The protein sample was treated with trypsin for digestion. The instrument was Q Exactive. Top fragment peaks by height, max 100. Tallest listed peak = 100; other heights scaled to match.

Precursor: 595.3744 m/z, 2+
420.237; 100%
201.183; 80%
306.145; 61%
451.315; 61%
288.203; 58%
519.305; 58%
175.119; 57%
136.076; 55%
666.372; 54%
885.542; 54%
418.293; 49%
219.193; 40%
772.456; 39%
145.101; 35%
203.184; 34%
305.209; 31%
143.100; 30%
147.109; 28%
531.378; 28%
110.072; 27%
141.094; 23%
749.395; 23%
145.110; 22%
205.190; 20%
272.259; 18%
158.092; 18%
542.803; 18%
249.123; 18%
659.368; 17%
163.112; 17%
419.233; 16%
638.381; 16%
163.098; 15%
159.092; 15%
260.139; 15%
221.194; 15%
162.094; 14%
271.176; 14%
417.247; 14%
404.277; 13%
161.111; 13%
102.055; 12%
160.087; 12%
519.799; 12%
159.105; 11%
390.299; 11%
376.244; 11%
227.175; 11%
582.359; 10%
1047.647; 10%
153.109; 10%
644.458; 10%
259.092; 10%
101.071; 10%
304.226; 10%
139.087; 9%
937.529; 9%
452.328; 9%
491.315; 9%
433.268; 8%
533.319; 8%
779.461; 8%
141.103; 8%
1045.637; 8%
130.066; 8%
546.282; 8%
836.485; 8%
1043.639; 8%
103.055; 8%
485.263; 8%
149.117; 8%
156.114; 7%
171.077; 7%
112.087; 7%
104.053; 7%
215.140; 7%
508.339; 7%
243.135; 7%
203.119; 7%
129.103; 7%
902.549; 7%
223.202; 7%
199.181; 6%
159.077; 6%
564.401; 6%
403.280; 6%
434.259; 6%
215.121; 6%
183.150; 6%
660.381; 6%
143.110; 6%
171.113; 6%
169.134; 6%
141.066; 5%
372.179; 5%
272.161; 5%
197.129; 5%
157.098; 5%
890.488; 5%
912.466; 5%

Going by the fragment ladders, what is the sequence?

Since the precursor at m/z 595.3744 has charge 2+, its neutral mass is 1188.734 Da.

Stepping through the y ions from the C-terminus, beginning from water plus a proton (19.018):
y1 175.119: +156.101 = R
y2 288.203: +113.084 = L/I
y3 417.247: +129.044 = E
y4 546.282: +129.035 = E
y5 659.368: +113.086 = L/I
y6 772.456: +113.088 = L/I
Remainder from the last y ion to MH+: 417.29 = L/I with the terminal +304.21

b ladder as read from the N-terminus, with a proton (1.007) as the base:
b1 418.293: +417.286 = L/I with the terminal +304.21
b2 531.378: +113.085 = L/I
b3 644.458: +113.080 = L/I
b5 902.549: +258.091 = tentatively E + E
The gap from the last b ion to the whole peptide (MH+, less water) is 269.18, which corresponds to a gap that fits L/I + R (order open)

Assigned peptide (+304.21)-ILIEELR, theoretical mass 1188.738 Da. The steps do not tell L from I, so the letters chosen there are not shown by the ladders.

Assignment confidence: good, 90%
Assigned peaks: 102.06 [imm E], 112.09 [imm R-NH3], 158.09 [y1-NH3], 175.12 [y1], 271.18 [y2-NH3], 288.20 [y2], 390.30 [a1], 417.25 [y3], 418.29 [b1], 531.38 [b2], 546.28 [y4], 644.46 [b3], 659.37 [y5], 772.46 [y6], 902.55 [b5]